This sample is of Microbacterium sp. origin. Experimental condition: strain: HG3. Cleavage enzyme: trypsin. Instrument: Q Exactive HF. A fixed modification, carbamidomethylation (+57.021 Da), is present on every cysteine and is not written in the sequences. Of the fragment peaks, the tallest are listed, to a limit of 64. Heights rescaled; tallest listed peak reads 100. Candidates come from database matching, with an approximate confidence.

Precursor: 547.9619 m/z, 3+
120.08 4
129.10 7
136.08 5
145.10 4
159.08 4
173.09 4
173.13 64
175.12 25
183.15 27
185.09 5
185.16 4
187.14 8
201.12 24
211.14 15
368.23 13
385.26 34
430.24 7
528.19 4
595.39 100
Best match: TVTTEADETVPLPLR - 90%
Mods: none
Explained intensity: 85%
Bonds covered: 4 of 14
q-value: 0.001
Order taken from the database: T1-V2, T3-V10, P11-L12, P13-L14
Assigned peaks: a2 at 173.13, y1 at 175.12, int PL-CO at 183.15, b2 at 201.12, int PL at 211.14, y3-NH3 at 368.23, y3 at 385.26, y5 at 595.39